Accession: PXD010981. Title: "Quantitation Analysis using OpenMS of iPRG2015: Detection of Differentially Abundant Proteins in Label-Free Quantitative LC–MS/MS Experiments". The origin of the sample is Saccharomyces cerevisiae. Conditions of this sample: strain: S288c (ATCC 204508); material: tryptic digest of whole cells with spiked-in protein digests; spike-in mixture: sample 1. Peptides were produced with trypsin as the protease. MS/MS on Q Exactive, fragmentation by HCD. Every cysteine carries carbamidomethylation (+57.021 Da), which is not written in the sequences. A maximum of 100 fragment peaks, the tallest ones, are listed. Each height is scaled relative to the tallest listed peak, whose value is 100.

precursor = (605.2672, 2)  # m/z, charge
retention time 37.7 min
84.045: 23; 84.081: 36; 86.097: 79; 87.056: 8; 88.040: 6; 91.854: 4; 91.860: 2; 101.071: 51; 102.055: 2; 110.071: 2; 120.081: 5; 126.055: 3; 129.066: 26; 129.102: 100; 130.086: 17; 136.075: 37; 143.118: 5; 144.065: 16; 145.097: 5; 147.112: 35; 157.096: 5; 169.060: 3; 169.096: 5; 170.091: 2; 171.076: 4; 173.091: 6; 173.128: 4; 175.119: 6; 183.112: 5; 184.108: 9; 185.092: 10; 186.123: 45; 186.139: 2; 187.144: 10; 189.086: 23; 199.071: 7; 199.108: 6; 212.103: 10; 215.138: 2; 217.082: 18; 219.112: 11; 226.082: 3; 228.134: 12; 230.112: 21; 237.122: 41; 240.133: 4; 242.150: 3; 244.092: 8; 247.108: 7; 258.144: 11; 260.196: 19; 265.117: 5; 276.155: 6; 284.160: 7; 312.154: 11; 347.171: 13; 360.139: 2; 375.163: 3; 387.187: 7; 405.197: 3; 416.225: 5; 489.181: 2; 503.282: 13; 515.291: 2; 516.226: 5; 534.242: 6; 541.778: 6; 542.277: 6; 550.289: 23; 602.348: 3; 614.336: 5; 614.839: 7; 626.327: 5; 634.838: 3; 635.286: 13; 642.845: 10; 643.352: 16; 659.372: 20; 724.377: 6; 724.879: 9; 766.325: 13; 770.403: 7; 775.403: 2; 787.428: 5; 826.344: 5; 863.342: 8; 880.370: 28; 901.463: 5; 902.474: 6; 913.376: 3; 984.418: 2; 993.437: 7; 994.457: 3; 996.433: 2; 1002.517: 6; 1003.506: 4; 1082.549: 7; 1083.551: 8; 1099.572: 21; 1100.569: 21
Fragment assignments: 147.112 is y1 +K | 276.155 is y2 +E | 405.197 is y3 +E | 534.242 is y4 +E | 635.286 is y5 +T | 766.325 is y6 +M | 880.370 is y7 +N | 217.082 is b2 +DT | 129.102 is y1-H2O | 130.086 is y1-NH3 | 258.144 is y2-H2O | 387.187 is y3-H2O | 516.226 is y4-H2O | 863.342 is y7-NH3 | 199.071 is b2-H2O | 312.154 is b3-H2O | 88.040 is a1 | 189.086 is a2 | 360.139 is int TEE | 489.181 is int TEEE | 84.045 is E-H2O immonium | 84.081 is K-NH3 immonium | 86.097 is L/I immonium | 87.056 is N immonium | 102.055 is E immonium
Possible peptides: {"DTINMTEEEK": "99%"}
Modified residues: none
Molecular formula: C48H80N12O22S
Matched intensity: 40%
Bond coverage: 8 of 9
Source protein: 5'-3' exoribonuclease 2 (RAT1, Q02792)
Position in protein: 268-277
Residues the ladder does not order: D1-T2